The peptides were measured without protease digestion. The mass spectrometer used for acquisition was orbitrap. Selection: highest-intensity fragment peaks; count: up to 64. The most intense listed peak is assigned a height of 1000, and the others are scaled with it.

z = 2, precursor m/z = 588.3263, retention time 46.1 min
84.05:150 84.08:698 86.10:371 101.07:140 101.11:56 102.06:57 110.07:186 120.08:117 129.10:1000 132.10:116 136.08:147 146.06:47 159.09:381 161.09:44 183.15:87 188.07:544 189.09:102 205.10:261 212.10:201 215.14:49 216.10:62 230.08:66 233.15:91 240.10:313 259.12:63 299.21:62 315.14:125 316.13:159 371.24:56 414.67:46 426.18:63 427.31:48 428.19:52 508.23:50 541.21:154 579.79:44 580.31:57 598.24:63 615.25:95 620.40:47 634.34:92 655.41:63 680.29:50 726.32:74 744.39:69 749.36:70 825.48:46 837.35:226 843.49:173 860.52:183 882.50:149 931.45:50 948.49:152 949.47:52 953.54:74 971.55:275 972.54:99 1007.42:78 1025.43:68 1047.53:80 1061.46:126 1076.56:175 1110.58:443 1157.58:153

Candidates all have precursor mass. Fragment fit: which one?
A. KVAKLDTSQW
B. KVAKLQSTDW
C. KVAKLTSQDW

KVAKLDTSQW, candidate A. Counting the matched b and y ions gives 8 for A, 6 for B and 6 for C.

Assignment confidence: confident, 99%
What each peak is: 205.10 y1+, 948.49 y8+, 1047.53 y9+, 299.21 b3+, 427.31 b4+, 655.41 b6+, 843.49 b8+, 971.55 b9+, 315.14 y2-H2O+, 316.13 y2-NH3+, 931.45 y8-NH3+, 825.48 b8-H2O+, 953.54 b9-H2O+, 101.11 a1+, 84.05 imm. Q-NH3, 84.08 imm. K-NH3, 86.10 imm. L/I, 101.07 imm. Q, 159.09 imm. W